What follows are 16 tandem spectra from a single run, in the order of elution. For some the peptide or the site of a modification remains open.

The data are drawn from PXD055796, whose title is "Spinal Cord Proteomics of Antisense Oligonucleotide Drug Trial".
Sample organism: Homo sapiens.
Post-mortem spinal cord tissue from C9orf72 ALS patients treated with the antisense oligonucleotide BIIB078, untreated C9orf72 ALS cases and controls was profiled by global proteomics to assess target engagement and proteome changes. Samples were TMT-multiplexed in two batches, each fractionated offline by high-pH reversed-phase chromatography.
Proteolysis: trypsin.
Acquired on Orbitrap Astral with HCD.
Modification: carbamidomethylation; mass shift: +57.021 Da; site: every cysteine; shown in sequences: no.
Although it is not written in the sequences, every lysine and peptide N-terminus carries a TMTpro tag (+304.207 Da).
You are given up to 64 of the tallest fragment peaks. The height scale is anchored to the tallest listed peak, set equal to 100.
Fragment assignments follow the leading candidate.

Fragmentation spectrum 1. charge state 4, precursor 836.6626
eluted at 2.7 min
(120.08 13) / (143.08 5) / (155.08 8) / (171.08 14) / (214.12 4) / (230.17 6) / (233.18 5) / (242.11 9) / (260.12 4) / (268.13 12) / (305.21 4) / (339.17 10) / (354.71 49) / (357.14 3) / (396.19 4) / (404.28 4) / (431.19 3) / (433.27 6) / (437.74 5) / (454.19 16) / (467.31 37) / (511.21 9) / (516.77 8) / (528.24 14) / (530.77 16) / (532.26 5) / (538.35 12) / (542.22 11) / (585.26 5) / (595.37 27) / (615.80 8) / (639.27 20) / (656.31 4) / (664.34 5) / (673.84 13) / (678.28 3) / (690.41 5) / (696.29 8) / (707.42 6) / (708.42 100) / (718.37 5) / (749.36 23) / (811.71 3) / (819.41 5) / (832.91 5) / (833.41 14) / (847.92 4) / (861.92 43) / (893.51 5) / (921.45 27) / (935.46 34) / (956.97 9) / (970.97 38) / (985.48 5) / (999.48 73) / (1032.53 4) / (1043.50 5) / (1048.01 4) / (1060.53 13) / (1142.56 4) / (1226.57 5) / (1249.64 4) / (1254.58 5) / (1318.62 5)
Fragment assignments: -
Peptide candidates: none found

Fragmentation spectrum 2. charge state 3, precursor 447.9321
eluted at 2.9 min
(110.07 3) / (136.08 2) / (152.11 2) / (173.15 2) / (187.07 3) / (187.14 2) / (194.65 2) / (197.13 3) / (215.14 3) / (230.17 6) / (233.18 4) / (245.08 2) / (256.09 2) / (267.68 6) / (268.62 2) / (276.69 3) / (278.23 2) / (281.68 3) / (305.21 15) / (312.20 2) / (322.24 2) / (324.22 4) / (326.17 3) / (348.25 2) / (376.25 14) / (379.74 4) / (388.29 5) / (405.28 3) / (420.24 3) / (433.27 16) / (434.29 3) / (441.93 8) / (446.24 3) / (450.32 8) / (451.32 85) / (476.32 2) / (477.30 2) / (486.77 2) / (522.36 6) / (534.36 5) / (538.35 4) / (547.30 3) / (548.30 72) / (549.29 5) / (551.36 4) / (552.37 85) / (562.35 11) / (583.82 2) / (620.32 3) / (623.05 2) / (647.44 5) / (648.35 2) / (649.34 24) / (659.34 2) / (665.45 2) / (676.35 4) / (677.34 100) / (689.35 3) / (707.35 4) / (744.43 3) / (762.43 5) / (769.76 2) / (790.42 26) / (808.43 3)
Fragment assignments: 451.32: y(1), 552.37: y(2), 276.69: y(2)++, 665.45: y(3), 376.25: b(1), 433.27: b(2), 548.30: b(3), 677.34: b(4), 790.42: b(5), 434.29: y(1)-NH3, 534.36: y(2)-H2O, 267.68: y(2)-H2O++, 647.44: y(3)-H2O, 324.22: y(3)-H2O++, 348.25: a(1), 405.28: a(2), 649.34: a(4), 762.43: a(5), 441.93: parent-H2O+++, 187.14: int LT-CO, 197.13: int LT-H2O, 215.14: int LT, 245.08: int DE, 305.21: cleaved tag
Peptide candidates:
1. AGDELTK, probability 99%
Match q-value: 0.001

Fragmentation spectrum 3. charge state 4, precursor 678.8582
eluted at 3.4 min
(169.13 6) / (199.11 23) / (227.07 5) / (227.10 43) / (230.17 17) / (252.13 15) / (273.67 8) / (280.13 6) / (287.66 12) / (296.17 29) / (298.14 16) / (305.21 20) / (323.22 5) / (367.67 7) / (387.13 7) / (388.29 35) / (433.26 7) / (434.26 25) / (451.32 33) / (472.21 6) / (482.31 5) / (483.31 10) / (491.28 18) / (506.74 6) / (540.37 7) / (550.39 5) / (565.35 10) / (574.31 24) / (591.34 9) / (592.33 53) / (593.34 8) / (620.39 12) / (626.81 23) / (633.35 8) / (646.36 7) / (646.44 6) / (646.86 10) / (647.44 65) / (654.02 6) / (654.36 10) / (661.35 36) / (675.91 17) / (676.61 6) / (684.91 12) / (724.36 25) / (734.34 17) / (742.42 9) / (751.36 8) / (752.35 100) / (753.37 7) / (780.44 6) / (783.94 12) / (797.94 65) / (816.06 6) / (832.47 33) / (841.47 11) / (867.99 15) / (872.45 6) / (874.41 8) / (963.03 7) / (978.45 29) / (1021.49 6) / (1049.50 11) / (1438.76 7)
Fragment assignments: 451.32: y(1), 550.39: y(2), 647.44: y(3), 540.37: y(4)++, 620.39: y(5)++, 684.91: y(6)++, 742.42: y(7)++, 783.94: y(8)++, 832.47: y(9)++, 867.99: y(10)++, 654.36: y(12)+++, 434.26: b(1), 491.28: b(2), 592.33: b(3), 752.35: b(4), 978.45: b(6), 1049.50: b(7), 675.91: y(6)-H2O++, 574.31: b(3)-H2O, 734.34: b(4)-H2O, 724.36: a(4), 1021.49: a(7), 199.11: int PE-CO, 227.10: int PE, 252.13: int APT[Dehydrated], 280.13: int PEA-H2O, 298.14: int PEA, 387.13: int CPE, 565.35: int CK-CO, 593.34: int CK, 305.21: cleaved tag
Peptide candidates:
1. EGTCPEAPT[Dehydrated]DECKPVK, probability 80%
2. EGTCPEAPTD[Dehydrated]ECKPVK, probability 5%
3. anything else, probability 15%
The site of the modification is ambiguous.
Protein: Serotransferrin (TF, P02787)
Protein positions: 347-362

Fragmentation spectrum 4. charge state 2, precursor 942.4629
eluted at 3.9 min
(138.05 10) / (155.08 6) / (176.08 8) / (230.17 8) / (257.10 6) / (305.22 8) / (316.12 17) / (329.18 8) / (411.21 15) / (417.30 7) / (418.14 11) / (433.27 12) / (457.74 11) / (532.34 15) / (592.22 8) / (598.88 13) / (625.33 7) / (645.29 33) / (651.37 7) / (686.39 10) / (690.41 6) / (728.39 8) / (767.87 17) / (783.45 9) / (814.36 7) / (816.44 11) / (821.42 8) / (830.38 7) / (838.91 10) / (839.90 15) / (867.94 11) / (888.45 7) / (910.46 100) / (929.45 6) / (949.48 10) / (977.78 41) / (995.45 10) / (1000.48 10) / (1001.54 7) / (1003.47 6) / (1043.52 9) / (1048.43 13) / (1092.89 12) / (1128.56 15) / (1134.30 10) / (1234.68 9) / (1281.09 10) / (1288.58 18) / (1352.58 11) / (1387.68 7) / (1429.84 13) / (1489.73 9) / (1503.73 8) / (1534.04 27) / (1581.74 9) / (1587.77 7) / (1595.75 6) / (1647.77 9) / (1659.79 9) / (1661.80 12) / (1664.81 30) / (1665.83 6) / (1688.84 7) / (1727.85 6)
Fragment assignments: 433.27: b(1), 532.34: b(2), 821.42: b(4), 949.48: b(5), 645.29: y(6)-CH4SO, 305.22: cleaved tag
Peptide candidates:
1. QVCEQLISGQM[Oxidation]N[Deamidated]R, probability 25%
2. QVCEQLISGQ[Deamidated]M[Oxidation]NR, probability 10%
3. anything else, probability 65%
The site of the modification is ambiguous.

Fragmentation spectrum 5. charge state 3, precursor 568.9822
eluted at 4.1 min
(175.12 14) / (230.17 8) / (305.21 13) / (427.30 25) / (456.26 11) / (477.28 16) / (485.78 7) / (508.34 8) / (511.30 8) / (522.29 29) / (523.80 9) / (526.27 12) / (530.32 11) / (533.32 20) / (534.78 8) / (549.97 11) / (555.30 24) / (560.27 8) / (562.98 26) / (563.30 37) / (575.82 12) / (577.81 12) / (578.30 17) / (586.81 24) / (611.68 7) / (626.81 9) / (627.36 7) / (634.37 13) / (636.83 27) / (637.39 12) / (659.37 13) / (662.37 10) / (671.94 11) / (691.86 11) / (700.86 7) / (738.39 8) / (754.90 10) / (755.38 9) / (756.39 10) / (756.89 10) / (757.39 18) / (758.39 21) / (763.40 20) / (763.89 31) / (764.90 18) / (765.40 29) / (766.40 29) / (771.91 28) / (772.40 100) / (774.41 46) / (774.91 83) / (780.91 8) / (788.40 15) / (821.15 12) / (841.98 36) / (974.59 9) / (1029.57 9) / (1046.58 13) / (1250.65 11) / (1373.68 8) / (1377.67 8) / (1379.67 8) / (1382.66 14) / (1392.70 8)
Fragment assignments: -
Peptide candidates: unidentified

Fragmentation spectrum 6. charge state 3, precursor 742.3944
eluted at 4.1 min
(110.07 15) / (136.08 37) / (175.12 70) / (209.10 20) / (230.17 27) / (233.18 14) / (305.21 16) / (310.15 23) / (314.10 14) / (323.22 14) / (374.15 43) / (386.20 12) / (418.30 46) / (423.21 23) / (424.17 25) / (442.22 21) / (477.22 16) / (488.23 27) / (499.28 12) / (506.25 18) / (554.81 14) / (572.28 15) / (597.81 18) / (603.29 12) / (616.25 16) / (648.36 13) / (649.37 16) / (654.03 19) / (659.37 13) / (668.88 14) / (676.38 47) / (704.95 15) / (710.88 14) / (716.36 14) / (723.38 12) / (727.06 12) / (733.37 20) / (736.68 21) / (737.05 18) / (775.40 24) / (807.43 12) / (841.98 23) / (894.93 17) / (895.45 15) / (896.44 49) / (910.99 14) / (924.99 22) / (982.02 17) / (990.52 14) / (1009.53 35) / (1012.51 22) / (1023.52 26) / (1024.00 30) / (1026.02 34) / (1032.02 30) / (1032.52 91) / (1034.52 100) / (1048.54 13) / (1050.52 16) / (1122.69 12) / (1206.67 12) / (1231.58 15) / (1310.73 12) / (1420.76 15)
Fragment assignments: 175.12: y(1), 488.23: y(4), 1420.76: y(10), 710.88: y(10)++, 775.40: y(11)++, 418.30: b(1), 676.38: b(3), 990.52: b(6), 924.99: b(11)++, 1026.02: b(13)++, 895.45: y(13)-H2O++, 982.02: b(12)-NH3++, 386.20: int GQSL, 659.37: int KDE[Dehydrated], 305.21: cleaved tag
Peptide candidates:
1. LEEEGQSLKDE[Dehydrated]MAR, probability 70%
2. LEEEGQS[Dehydrated]LKDEMAR, probability 10%
3. LEEEGQSLKD[Dehydrated]EMAR, probability 5%
The site of the modification is ambiguous.
Protein: Glial fibrillary acidic protein (GFAP, P14136)
Protein positions: 331-344

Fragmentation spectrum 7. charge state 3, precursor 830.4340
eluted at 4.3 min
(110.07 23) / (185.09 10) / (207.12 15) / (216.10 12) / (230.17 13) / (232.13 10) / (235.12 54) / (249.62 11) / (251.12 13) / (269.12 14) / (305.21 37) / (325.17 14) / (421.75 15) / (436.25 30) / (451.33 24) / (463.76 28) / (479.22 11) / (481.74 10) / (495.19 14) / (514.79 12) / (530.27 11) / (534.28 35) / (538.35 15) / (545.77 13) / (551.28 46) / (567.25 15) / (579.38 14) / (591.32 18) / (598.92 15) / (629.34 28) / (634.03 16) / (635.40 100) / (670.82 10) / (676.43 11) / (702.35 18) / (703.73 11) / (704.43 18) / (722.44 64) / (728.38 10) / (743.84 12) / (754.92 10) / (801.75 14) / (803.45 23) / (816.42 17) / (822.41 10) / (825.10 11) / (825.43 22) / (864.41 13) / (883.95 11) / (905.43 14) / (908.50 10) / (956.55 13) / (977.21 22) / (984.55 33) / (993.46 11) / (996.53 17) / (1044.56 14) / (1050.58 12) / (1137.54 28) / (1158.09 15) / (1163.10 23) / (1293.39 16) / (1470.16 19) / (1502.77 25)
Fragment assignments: 451.33: y(1), 538.35: y(2), 635.40: y(3), 722.44: y(4), 956.55: y(6), 436.25: b(1), 551.28: b(2), 864.41: b(5), 993.46: b(6), 704.43: y(4)-H2O, 110.07: H immonium, 305.21: cleaved tag
Peptide candidates:
1. MDPESERALQ[Deamidated]APHSPSK, probability 80%
2. MDPESERALQAPHSPSK picked at isotope +1, probability 10%
The extra dalton could be deamidation or an isotope peak.
Protein: Pre-B-cell leukemia transcription factor-interacting protein 1 (PBXIP1, Q96AQ6)
Protein positions: 30-46

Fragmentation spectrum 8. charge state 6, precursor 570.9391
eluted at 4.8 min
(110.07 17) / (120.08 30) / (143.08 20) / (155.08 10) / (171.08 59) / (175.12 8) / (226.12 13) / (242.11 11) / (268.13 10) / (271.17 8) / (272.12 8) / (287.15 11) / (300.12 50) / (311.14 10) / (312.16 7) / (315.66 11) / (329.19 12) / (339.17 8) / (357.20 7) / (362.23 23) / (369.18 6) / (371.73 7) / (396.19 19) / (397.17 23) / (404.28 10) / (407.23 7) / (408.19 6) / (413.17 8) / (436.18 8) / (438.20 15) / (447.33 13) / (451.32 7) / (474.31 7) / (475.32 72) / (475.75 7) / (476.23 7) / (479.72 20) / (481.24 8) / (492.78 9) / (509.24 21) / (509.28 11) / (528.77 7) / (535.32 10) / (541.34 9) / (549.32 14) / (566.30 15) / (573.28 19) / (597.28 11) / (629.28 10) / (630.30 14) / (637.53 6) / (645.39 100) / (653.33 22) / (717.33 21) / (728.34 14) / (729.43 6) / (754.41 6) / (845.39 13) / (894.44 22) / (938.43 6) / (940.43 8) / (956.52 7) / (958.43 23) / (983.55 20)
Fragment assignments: 175.12: y(1), 329.19: y(3), 476.23: y(4), 573.28: y(5), 287.15: y(5)++, 630.30: y(6), 315.66: y(6)++, 717.33: y(7), 845.39: y(9), 958.43: y(10), 479.72: y(10)++, 629.28: y(13)++, 362.23: b(1), 475.32: b(2), 645.39: b(4), 983.55: b(8), 509.28: y(5)-CH4SO, 566.30: y(6)-CH4SO, 653.33: y(7)-CH4SO, 894.44: y(10)-CH4SO, 940.43: y(10)-H2O, 597.28: y(13)-CH4SO++, 447.33: a(2), 143.08: int P[Oxidation]G-CO, 155.08: int GP, 171.08: int P[Oxidation]G, 226.12: int PQ, 242.11: int P[Oxidation]GA, 268.13: int P[Oxidation]GP, 300.12: int P[Oxidation]GE, 339.17: int PP[Oxidation]GA, 396.19: int P[Oxidation]GPQ, 397.17: int PP[Oxidation]GE, 413.17: int P[Oxidation]GEP[Oxidation], 438.20: int P[Oxidation]GPP[Oxidation]G, 509.24: int P[Oxidation]GPP[Oxidation]GA, 120.08: F immonium
Peptide candidates:
1. GLP[Oxidation]GPP[Oxidation]GAP[Oxidation]GPQGFQGPP[Oxidation]GEP[Oxidation]GEP[Oxidation]GASGPM[Oxidation]GPR, probability 30%
2. anything else, probability 70%

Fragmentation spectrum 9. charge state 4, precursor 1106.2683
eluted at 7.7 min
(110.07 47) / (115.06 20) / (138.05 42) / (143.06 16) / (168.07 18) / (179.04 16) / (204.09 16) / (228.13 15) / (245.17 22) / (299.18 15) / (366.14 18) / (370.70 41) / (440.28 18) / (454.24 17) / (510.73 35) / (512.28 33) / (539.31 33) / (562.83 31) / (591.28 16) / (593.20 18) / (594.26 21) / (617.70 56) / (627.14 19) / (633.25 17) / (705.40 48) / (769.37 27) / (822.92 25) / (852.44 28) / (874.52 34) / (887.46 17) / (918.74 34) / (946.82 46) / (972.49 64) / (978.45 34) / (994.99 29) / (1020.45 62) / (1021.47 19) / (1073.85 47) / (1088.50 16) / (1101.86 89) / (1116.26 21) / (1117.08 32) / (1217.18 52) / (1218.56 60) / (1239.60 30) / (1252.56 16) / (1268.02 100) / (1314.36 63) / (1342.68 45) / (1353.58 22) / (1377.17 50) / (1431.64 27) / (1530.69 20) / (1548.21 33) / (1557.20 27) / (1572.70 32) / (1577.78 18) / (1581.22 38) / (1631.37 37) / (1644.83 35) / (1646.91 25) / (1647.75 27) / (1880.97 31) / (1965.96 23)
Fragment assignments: 1020.45: y(10), 510.73: y(10)++, 1572.70: y(16), 705.40: b(4), 852.44: b(5), 1239.60: b(19)++, 1252.56: y(12)-H2O, 1353.58: y(13)-H2O
Peptide candidates:
1. ALTDM[Oxidation]PQMRMELERPGGN[Deamidated]EITRGGSTSYGTGSETESPR picked at isotope +2, probability 40%
2. ALTDM[Oxidation]PQ[Deamidated]MRMELERPGGNEITRGGSTSYGTGSETESPR picked at isotope +2, probability 15%
3. ALTDM[Oxidation]PQMRMELERPGGNEITRGGSTSYGTGSETESPR picked at isotope +3, probability 5%
4. anything else, probability 40%
The extra dalton could be deamidation or an isotope peak.

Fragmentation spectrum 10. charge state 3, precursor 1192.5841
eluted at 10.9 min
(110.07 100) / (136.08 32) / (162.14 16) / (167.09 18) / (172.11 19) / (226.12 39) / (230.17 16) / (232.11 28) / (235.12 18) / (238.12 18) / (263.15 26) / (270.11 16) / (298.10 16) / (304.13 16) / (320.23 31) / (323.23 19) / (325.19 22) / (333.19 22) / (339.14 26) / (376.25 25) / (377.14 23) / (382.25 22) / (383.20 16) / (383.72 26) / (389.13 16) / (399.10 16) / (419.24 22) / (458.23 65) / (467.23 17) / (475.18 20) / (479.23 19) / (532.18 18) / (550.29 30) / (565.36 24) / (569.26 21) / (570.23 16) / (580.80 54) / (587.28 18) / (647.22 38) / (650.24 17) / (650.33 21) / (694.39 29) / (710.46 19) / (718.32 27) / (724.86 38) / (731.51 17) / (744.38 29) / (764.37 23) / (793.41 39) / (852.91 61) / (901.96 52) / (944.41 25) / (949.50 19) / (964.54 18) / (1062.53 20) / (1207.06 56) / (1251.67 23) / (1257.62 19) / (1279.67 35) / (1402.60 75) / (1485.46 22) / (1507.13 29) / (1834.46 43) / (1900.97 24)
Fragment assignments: 458.23: y(4), 587.28: y(5), 718.32: y(6), 944.41: y(8), 1402.60: y(12), 1279.67: b(11), 383.20: y(3)-H2O, 569.26: y(5)-H2O, 1251.67: a(11)
Peptide candidates:
1. GFGGAGELGQTPQVQAALSVSQENPEMEGPER picked at isotope +1, probability 60%
2. anything else, probability 40%

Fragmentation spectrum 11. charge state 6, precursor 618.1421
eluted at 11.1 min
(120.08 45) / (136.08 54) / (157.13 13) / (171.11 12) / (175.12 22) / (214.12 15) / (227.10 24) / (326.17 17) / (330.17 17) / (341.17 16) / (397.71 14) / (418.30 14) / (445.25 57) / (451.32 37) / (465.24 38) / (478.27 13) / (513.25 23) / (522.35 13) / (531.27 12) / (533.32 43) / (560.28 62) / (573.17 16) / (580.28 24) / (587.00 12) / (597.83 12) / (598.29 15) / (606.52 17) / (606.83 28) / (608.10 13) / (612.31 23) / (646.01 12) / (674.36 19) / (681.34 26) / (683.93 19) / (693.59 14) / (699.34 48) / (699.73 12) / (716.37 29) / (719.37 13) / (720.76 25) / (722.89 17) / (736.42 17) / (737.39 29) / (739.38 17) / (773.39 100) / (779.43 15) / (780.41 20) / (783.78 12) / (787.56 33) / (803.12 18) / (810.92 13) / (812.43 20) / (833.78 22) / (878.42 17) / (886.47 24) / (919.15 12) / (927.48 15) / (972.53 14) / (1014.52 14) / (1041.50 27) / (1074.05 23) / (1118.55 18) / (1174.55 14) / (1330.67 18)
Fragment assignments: 175.12: y(1), 445.25: y(4), 560.28: y(5), 330.17: y(6)++, 716.37: y(7), 773.39: y(8), 886.47: y(9), 810.92: y(17)++, 465.24: b(1), 612.31: b(2), 699.34: b(3), 812.43: b(4), 1041.50: b(6), 681.34: b(3)-H2O, 171.11: int VA, 214.12: int NV, 227.10: int EP, 326.17: int PEV, 120.08: F immonium, 136.08: Y immonium
Peptide candidates:
1. CFSIDNPGYEPEVVAVHPGGDTVAIGGVDGNVR picked at isotope +2, probability 90%
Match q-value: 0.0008
Protein: WD repeat-containing protein 1 (WDR1, O75083)
Protein positions: 438-470

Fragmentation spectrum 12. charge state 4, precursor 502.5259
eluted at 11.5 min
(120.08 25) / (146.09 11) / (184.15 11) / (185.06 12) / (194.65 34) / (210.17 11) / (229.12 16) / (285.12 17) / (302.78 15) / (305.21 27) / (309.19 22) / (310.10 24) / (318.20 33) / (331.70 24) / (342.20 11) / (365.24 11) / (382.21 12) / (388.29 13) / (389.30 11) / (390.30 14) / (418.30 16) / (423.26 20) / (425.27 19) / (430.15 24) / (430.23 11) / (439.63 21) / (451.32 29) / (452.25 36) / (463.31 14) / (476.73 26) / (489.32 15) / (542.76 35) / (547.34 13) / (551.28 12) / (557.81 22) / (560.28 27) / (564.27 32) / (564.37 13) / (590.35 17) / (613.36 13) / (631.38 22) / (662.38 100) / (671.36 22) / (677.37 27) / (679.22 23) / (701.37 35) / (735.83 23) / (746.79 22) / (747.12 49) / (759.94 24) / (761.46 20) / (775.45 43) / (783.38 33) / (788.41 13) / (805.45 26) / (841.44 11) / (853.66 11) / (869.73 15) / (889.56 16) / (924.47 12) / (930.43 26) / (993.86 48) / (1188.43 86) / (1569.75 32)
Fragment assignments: 451.32: y(1), 677.37: y(3), 805.45: y(4), 560.28: y(7)++, 418.30: b(1), 547.34: b(2), 662.38: b(3), 775.45: b(4), 788.41: y(4)-NH3, 430.23: y(5)-NH3++, 551.28: y(7)-H2O++, 390.30: a(1), 305.21: cleaved tag
Peptide candidates:
1. LEDLLQDAQD[Dehydrated]EK, probability 50%
2. LEDLLQDAQDE[Dehydrated]K, probability 40%
The site of the modification is ambiguous.
Protein: Plectin (PLEC, Q15149)
Protein positions: 897-908

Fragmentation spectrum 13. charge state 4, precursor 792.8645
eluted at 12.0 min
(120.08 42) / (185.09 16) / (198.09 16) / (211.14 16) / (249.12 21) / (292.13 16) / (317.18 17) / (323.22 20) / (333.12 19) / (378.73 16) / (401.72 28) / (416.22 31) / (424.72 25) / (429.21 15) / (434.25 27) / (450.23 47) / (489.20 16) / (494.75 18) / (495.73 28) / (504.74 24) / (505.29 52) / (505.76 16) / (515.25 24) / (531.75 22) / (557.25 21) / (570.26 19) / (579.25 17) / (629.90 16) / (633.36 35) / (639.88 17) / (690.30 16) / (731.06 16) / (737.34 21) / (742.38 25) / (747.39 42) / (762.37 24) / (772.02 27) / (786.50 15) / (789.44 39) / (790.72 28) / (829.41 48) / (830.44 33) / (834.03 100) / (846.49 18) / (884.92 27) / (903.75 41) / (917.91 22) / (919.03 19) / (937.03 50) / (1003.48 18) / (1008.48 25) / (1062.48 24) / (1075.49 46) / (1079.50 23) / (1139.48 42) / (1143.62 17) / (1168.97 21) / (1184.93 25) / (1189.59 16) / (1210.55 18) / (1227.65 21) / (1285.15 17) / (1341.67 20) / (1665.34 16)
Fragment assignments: 579.25: y(4), 1139.48: y(9), 434.25: b(1), 505.29: b(2), 633.36: b(3), 747.39: b(4), 1008.48: b(6), 1079.50: b(7), 1210.55: b(8), 515.25: y(4)-CH4SO, 742.38: y(6)-CH4SO, 829.41: y(7)-CH4SO, 830.44: b(5)-H2O, 1062.48: b(7)-NH3, 333.12: int TCA, 489.20: int EIDM, 120.08: F immonium
Peptide candidates:
1. EAQNTCAMLTTFNEIDMSNIQEM[Oxidation]R picked at isotope +1, probability 90%
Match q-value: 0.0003
Protein: Dihydrolipoyllysine-residue succinyltransferase component of 2-oxoglutarate dehydrogenase complex, mitochondrial (DLST, P36957)
Protein positions: 240-263

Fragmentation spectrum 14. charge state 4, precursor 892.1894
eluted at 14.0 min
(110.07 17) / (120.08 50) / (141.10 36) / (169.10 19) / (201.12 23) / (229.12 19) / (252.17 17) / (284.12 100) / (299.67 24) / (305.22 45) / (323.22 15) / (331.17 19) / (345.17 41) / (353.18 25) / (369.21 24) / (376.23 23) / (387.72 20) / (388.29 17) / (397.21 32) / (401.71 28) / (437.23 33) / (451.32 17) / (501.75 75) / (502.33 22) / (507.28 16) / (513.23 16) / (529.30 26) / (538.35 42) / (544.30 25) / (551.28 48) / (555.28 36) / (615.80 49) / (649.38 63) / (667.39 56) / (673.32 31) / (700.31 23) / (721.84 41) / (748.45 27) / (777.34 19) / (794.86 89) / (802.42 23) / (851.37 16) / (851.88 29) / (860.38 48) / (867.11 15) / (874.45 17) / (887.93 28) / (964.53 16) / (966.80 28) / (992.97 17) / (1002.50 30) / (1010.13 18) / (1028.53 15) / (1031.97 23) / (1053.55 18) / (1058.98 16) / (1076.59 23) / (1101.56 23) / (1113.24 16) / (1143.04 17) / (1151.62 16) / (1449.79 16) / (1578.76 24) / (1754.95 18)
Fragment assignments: -
Peptide candidates: unassigned

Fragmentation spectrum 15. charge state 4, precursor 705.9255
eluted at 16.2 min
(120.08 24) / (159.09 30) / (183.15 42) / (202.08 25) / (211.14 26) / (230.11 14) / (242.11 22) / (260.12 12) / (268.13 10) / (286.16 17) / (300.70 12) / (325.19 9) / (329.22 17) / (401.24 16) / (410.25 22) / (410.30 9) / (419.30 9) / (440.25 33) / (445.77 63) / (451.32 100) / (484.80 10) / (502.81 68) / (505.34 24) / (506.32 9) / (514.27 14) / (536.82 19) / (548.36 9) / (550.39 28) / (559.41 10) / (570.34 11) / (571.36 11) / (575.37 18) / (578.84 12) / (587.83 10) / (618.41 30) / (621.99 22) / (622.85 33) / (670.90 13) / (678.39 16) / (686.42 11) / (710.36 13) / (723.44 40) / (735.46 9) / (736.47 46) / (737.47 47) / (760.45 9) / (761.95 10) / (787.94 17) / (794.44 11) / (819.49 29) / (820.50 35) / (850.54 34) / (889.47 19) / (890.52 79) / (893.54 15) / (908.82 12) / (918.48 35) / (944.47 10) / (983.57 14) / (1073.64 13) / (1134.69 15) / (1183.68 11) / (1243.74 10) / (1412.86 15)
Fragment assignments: 451.32: y(1), 550.39: y(2), 736.47: y(3), 893.54: y(4), 1134.69: y(6), 723.44: y(9)++, 505.34: b(2), 618.41: b(3), 819.49: b(5), 890.52: b(6), 242.11: int STA-H2O, 260.12: int STA, 440.25: int PLTQ, 159.09: W immonium
Peptide candidates:
1. LSLSNAISTALPLTQLR[Deamidated]WVK, probability 85%
2. anything else, probability 15%
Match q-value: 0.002
Protein: Cytoplasmic dynein 1 heavy chain 1 (DYNC1H1, Q14204)
Protein positions: 4575-4594

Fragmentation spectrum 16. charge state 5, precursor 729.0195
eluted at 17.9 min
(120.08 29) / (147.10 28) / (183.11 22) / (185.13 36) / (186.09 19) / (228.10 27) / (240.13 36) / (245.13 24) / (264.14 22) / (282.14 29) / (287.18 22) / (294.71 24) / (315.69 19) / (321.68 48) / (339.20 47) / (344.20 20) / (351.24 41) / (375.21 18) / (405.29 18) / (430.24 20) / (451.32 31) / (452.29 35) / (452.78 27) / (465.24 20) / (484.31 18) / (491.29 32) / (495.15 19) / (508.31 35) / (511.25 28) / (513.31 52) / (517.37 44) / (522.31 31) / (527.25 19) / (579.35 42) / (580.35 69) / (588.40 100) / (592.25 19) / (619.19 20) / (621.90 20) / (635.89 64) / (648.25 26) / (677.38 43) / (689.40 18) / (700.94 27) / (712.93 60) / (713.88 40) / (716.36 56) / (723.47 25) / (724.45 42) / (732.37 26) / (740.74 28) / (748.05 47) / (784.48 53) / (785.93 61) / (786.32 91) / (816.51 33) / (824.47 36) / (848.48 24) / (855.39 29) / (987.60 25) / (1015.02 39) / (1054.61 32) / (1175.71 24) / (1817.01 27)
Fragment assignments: 513.31: y(4), 723.47: y(6), 1054.61: y(20)++, 517.37: b(2), 588.40: b(3), 816.51: b(5)
Peptide candidates:
1. VLALDSASILLMVQGTVIASTPTTQTPIPLQR picked at isotope +2, probability 60%
2. anything else, probability 40%